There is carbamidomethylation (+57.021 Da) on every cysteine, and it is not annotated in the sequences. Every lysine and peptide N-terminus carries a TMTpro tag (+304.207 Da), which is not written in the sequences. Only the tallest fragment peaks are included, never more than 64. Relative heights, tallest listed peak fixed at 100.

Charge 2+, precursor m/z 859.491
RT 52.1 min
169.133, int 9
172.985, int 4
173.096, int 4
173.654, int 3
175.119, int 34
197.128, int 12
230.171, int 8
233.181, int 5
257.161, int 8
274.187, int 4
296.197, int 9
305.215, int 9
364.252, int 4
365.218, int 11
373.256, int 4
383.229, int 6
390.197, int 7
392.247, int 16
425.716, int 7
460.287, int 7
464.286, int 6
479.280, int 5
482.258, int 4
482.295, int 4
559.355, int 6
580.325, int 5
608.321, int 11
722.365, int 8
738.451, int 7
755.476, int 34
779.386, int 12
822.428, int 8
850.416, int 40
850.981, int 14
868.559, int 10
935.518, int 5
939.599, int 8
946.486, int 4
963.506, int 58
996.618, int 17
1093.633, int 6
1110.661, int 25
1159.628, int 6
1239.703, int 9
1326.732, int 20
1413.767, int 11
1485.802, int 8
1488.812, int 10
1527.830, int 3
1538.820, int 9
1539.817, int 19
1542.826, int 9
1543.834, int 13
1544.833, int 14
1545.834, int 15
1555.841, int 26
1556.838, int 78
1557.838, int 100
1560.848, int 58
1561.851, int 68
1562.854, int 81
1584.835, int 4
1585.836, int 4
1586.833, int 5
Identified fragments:
  175.119 y1
  257.161 y2-NH3
  274.187 y2
  296.197 int(PVV)
  305.215 tag ion
  364.252 a1
  373.256 y3
  383.229 int(PVVS)
  392.247 b1
  460.287 y4
  479.280 b2
  482.295 int(PVVSV)
  559.355 y5
  580.325 a3
  608.321 b3
  722.365 b4
  738.451 y7-NH3
  755.476 y7
  779.386 b5
  822.428 a6
  850.416 b6
  850.981 prec-NH3++
  868.559 y8
  939.599 y9
  946.486 b7-NH3
  963.506 b7
  996.618 y10
  1093.633 y11-NH3
  1110.661 y11
  1159.628 b9
  1239.703 y12
  1326.732 y13
Call: SSENGALPVVSVVR
Conf.: 99%
PTMs: only the fixed ones; Molecular formula: C68[13C]7H129N19[15N]2O24; Monoisotopic mass: 1716.9695 Da; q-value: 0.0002; Precursor neutral mass: 1716.967 Da; Order taken from the database: P8-V9

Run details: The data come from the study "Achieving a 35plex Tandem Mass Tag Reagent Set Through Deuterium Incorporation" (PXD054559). The sample was prepared from Homo sapiens. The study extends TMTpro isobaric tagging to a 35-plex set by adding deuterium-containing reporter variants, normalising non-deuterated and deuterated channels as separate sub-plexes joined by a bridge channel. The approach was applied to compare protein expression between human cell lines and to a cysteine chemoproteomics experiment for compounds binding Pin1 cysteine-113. Recorded for this sample: material: cells. The digestion used trypsin. The peptide ions were fragmented by HCD.